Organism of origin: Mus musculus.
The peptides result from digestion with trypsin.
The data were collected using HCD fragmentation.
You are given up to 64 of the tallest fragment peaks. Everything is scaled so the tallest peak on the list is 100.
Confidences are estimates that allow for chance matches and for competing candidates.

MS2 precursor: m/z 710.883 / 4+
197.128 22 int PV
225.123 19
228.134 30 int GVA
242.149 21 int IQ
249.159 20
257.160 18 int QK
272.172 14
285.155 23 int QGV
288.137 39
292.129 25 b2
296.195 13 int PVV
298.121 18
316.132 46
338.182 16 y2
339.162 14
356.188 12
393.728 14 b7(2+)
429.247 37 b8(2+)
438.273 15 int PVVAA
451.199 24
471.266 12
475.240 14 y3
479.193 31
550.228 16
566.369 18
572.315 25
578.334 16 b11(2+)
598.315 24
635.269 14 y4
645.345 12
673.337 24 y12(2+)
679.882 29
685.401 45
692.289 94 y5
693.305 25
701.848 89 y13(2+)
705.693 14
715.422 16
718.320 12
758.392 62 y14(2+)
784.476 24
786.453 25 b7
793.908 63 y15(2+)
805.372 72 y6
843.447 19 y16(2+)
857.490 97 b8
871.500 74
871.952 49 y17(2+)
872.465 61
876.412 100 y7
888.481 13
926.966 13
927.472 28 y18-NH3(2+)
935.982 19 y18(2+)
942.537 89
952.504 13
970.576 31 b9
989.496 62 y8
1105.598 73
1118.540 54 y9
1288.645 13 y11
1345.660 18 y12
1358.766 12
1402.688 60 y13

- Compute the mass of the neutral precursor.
  It comes to 2839.503 Da, via (m/z − 1.00728) × 4.

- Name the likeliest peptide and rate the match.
  YQKPVVAAIQGVALGGGLELALGC(cam)HYR [0.99]

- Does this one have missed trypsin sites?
  None present.